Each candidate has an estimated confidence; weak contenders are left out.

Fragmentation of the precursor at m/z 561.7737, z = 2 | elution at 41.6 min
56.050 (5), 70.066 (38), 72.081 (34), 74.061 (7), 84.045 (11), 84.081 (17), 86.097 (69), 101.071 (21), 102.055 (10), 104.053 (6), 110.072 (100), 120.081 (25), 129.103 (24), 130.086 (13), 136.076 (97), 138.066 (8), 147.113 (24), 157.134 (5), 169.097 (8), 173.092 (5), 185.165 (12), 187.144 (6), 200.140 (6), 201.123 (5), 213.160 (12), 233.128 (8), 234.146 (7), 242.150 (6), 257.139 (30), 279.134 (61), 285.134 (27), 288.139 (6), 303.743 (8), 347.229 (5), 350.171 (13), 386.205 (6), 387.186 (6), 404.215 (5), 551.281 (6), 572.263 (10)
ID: HFGMVFQEK (prob. 0.99)
Explained intensity: 49% | Cleavages seen: 4 of 8 | Source protein: ATPase component (GlnQ) (FTRO_0041370, A0A3F3H1J5) | Observed mass: 1121.533 Da
Marked peaks:
147.113: y1
404.215: y3
551.281: y4
285.134: b2
572.263: b5
129.103: y1-18
130.086: y1-17
386.205: y3-18
387.186: y3-17
257.139: a2
288.139: int. GMV
72.081: Imm-V
84.045: Imm-E-18
84.081: Imm-K-17
101.071: Imm-Q
102.055: Imm-E
104.053: Imm-M
110.072: Imm-H
120.081: Imm-F

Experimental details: The biological material was derived from Fructobacillus tropaeoli. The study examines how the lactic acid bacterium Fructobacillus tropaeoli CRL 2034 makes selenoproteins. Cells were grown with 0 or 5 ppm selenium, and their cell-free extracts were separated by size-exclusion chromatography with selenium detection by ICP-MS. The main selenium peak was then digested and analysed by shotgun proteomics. Sample details: strain: CRL 2034; material: cell-free extract; medium: MRSf; time: 24 h growth; extract: size-exclusion chromatography selenium peak fraction, trypsin digest. Protease for the digest: trypsin. These are HCD spectra acquired on Q Exactive HF.